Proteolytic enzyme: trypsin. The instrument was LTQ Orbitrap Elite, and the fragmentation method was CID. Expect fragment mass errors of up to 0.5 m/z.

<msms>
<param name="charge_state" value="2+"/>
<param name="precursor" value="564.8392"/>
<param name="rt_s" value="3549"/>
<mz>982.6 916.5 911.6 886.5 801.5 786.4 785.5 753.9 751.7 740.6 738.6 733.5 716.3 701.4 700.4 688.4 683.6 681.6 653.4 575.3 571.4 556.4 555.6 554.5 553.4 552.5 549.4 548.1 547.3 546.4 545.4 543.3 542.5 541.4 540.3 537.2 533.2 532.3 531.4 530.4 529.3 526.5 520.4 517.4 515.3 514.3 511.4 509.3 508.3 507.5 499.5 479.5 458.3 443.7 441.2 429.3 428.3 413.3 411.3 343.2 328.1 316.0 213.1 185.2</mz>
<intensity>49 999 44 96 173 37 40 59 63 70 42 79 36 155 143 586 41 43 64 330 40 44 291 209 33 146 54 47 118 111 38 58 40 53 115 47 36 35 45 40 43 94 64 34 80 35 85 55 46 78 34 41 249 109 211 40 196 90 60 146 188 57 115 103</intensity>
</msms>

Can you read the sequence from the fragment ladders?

A neutral mass of 1127.664 Da follows from the precursor at m/z 564.8392 with charge 2+.

We read the y series from the C-terminus, starting from water plus a proton (19.018):
y ion 428.3: +409.3 = unidentified residues
y ion 575.3: +147.0 = a gap consistent with F, or M(+15.99)
y ion 688.4: +113.1 = L/I
y ion 801.5: +113.1 = L/I
y ion 916.5: +115.0 = D
Interval from the last y ion to the full peptide (MH+): 212.2 = a gap, perhaps D + P, or L/I + V

b ions: N-terminus first, starting mass one proton (1.007):
b2 213.1: +212.1 = a gap, perhaps D + P, or L/I + V
b3 328.1: +115.0 = D
b4 441.2: +113.1 = L/I
b5 554.5: +113.3 = L/I
b6 701.4: +146.9 = a gap consistent with F, or M(+15.99)
b8 911.6: +210.2 = a gap, perhaps L/I + P
b9 982.6: +71.0 = A
Subtract the last b ion from the whole peptide (MH+, less water): 128.1 = K/Q

These steps get as far as <gap 212.1>DLL<gap 146.9><gap 210.2>A(K/Q), leaving the gaps open. Leu and Ile weigh the same, so both are written L.

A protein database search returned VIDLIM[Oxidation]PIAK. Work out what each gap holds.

The gap of 212.1 is VI, calculated 212.152.
The gap of 146.9 is M[Oxidation], calculated 147.035.
The gap of 210.2 is PI, calculated 210.137.
Whole peptide: calculated 1127.662 Da, measured 1127.664.

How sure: 99%
Fragment annotation:
- a2+, 185.2
- b2+, 213.1
- b3+, 328.1
- y4-NH3+, 411.3
- a4+, 413.3
- y4+, 428.3
- y4+ isotope, 429.3
- b4+, 441.2
- y9++, 515.3
- b5+, 554.5
- y5+, 575.3
- y6+, 688.4
- b6+, 701.4
- y7+, 801.5
- b8+, 911.6
- y8+, 916.5
- b9+, 982.6